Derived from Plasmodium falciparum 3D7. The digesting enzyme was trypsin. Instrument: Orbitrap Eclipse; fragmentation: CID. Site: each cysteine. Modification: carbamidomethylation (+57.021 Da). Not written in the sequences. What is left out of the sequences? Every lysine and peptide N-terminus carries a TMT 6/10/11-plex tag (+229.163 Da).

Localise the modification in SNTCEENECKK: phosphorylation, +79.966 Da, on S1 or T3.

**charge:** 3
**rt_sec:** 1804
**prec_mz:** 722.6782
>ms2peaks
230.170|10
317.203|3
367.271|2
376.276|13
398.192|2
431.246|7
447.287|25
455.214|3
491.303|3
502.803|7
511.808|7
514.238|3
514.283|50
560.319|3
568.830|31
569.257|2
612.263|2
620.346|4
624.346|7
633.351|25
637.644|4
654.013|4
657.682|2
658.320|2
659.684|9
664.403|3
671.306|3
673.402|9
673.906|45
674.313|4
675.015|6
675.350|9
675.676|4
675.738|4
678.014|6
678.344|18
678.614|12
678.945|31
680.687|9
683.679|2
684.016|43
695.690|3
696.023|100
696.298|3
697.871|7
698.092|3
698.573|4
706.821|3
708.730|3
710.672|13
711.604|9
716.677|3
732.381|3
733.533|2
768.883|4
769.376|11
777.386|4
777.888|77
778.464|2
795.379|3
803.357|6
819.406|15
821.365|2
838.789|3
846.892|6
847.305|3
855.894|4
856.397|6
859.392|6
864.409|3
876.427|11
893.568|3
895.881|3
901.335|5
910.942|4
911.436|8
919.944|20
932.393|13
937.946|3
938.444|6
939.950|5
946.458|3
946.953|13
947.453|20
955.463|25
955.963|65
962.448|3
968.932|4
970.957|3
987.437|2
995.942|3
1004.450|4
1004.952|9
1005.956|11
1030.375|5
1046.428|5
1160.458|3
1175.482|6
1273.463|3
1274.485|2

The modification is located at T3, i.e. SNT(ph)CEENECKK. The ions b1 at 317.203 and b2 at 431.246 fit T3 and not S1.

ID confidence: 99%
Assignments:
y1	376.28
y2	733.53
y2^2	367.27
y3	893.57
y3^2	447.29
y4^2	511.81
y5^2	568.83
y6^2	633.35
y7^2	697.87
y8^2	777.89
b1	317.20
b2	431.25
b3	612.26
b5	901.34
b6	1030.38
b8	1273.46
b10^2	895.88
y4-H2O^2	502.80
y5-NH3^2	560.32
y6-H2O^2	624.35
y8-H2O^2	768.88
y8-NH3^2	769.38
y9-H3PO4^2	819.41
y9-H2O^2	859.39
y10-H3PO4^2	876.43
b3-H3PO4	514.28
b4-H3PO4	674.31
b5-H3PO4	803.36
b6-H3PO4	932.39
b8-H3PO4	1175.48
b10-H3PO4^2	846.89
precursor-H2O^3	716.68
tag ion	230.17